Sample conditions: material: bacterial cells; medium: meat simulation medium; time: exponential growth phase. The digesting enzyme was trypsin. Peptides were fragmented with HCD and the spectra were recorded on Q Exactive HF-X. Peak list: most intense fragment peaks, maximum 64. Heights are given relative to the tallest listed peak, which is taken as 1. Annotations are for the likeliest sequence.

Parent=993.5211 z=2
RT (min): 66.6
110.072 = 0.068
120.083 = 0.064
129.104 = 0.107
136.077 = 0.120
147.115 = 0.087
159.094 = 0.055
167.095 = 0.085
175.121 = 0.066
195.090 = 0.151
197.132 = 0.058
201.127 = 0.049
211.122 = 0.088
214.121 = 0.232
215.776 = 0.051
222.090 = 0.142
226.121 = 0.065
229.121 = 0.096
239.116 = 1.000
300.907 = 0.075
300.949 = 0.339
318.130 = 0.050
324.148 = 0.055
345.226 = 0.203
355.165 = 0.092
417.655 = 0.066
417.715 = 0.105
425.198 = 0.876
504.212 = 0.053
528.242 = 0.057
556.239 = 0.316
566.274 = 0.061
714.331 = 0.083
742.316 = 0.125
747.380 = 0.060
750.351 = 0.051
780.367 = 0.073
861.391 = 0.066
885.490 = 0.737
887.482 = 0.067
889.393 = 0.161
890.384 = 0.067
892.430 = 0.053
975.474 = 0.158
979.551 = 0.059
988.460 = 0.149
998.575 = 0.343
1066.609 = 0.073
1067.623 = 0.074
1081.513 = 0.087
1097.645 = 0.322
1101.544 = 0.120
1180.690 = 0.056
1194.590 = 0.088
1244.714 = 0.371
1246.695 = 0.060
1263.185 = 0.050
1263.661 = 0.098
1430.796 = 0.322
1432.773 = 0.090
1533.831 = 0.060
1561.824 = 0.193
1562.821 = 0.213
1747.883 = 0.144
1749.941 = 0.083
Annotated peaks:
m/z 175.121: y1 +R
m/z 345.226: y3 +LG
m/z 885.490: y8
m/z 998.575: y9 +L
m/z 1097.645: y10 +V
m/z 1244.714: y11 +F
m/z 1430.796: y12 +W
m/z 1561.824: y13 +M
m/z 239.116: b2 +TH
m/z 425.198: b3 +W
m/z 556.239: b4 +M
m/z 742.316: b5 +W
m/z 889.393: b6 +F
m/z 988.460: b7 +V
m/z 1101.544: b8 +L
m/z 211.122: a2
m/z 528.242: a4
m/z 714.331: a5
m/z 861.391: a6
m/z 201.127: internal LS
m/z 226.121: internal PQ
m/z 229.121: internal DL
m/z 318.130: internal WM
m/z 324.148: internal HW
m/z 504.212: internal WMW
m/z 110.072: imm H
m/z 120.083: imm F
m/z 159.094: imm W
m/z 1562.821: y13 M+1
Putative peptide: THWMWFVLPQLSDLGR (very high, 99%)
Modifications: none; Elemental formula: C94H136N24O22S; Monoisotopic mass: 1984.9982 Da; Mass error: +14.8 ppm; Share of listed intensity explained: 66%; Backbone bonds with an ion: 9 of 15; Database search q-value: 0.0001; Precursor neutral mass: 1985.028 Da; Residues the ladder does not order: T1-H2, P9-D13, L14-G15